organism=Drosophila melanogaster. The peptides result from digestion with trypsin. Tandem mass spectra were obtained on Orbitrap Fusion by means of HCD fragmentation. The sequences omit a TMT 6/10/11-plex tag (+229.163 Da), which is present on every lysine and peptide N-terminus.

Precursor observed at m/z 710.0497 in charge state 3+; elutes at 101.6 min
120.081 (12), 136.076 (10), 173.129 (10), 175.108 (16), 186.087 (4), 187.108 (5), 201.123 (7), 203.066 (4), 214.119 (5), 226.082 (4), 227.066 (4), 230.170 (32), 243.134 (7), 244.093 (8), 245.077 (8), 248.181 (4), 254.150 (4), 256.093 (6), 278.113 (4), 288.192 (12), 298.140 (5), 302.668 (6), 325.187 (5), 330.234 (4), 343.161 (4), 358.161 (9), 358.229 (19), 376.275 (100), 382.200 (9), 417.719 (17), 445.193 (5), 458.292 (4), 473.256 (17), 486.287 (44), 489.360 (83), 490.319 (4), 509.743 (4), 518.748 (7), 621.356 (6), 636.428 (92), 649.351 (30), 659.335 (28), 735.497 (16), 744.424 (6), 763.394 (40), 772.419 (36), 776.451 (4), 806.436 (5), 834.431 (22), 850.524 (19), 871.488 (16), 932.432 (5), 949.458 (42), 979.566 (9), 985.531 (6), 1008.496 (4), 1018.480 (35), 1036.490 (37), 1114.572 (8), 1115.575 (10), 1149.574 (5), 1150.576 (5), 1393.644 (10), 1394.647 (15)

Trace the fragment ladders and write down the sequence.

For precursor m/z 710.0497 and charge 3+: neutral mass 2127.127 Da.

Start at 19.018 (water plus a proton) and follow the y series from the C-terminus:
y1 376.275: +357.257 = K(+229.16)
y2 489.360: +113.085 = L/I
y3 636.428: +147.068 = F
y4 735.497: +99.069 = V
y5 850.524: +115.027 = D
y6 979.566: +129.042 = E
Remaining mass between the last y ion and MH+: 1148.57 = an unresolved gap

b ladder, read from the N-terminal end, beginning with a proton (1.007):
b1 358.229: +357.222 = Q with the terminal +229.16
b2 486.287: +128.058 = Q
b3 649.351: +163.064 = Y
b4 763.394: +114.043 = N
b5 834.431: +71.037 = A
b6 949.458: +115.027 = D
b7 1036.490: +87.032 = S
b8 1149.574: +113.084 = L/I
b10 1393.644: +244.070 = a gap that could be D + E, or M(+15.99) + P

Match = QQYNADSLEDVFLK, mass (calc.) = 2127.125 Da. Caveat: nothing in these steps tells L from I.

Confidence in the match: 0.99
Interpreted peaks: {"120.081": "immonium F", "136.076": "immonium Y", "173.129": "internal SL-28", "186.087": "internal NA", "201.123": "internal SL", "203.066": "internal DS", "227.066": "internal ED-18", "230.170": "intact tag", "243.134": "internal LE", "245.077": "internal ED", "278.113": "internal YN", "330.234": "a1", "358.161": "internal LED", "358.229": "b1", "376.275": "y1", "445.193": "internal DSLE", "458.292": "a2", "486.287": "b2", "489.360": "y2", "621.356": "a3", "636.428": "y3", "649.351": "b3", "735.497": "y4", "763.394": "b4", "806.436": "a5", "834.431": "b5", "850.524": "y5", "932.432": "b6-17", "949.458": "b6", "979.566": "y6", "1008.496": "a7", "1018.480": "b7-18", "1036.490": "b7", "1149.574": "b8", "1150.576": "b8 iso1", "1393.644": "b10", "1394.647": "b10 iso1"}